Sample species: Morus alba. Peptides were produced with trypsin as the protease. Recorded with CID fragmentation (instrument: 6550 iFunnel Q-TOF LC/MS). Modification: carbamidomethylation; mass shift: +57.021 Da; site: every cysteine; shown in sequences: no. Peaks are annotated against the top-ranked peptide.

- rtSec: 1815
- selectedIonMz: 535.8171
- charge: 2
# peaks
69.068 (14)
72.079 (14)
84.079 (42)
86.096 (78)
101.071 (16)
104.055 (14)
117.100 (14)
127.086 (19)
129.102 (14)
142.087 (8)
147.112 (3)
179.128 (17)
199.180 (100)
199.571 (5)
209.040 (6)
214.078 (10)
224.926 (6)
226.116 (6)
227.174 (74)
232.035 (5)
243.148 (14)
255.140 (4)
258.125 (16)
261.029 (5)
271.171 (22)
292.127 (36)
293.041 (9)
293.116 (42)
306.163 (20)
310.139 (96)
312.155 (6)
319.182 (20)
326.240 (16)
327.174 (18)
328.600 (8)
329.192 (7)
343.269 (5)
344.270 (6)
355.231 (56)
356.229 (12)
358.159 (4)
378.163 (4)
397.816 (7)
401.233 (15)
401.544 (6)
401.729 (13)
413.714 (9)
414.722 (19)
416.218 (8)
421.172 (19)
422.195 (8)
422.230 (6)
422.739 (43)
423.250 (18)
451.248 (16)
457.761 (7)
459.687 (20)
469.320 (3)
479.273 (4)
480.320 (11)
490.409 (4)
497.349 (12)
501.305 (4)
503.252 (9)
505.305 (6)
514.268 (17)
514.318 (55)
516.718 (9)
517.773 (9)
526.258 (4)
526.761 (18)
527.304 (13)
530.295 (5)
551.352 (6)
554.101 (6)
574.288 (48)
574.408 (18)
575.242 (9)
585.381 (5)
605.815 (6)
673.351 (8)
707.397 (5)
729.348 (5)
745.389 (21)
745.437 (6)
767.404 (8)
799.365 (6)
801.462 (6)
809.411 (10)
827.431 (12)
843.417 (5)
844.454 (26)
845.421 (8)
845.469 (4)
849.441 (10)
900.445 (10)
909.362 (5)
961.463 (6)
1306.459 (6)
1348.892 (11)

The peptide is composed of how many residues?
10 residues in total.

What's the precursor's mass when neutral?
1069.620 Da, found by subtracting 1.00728 from the m/z and multiplying the difference by 2.

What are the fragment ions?
mz,ion
329.192,y3 +GPR
416.218,y4 +S
503.252,y5 +S
574.288,y6 +A
745.389,y7 +K(+43.01)
844.454,y8 +V
422.739,y8++
479.273,y9++ +I
227.174,b2 +LI
326.240,b3 +V
497.349,b4 +K(+43.01)
255.140,y2-NH3
827.431,y8-NH3
480.320,b4-NH3
551.352,b5-NH3
199.180,a2
527.304,prec-NH3++
72.079,V immonium
86.096,L/I immonium

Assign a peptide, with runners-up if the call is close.
1) LIVK(+43.01)ASSGPR: 90%

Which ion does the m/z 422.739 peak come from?
m/z 422.739 is due to y8++, that is, the last 8 residues (VKASSGPR), charge 2+.

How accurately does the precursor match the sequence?
That is an error of -4.4 ppm, since the calculated m/z is 535.8195.

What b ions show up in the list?
b2, b3 and b4.

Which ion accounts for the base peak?
The peak at m/z 199.180 comes from a2, that is, the first 2 residues (LI), charge 1+, minus CO.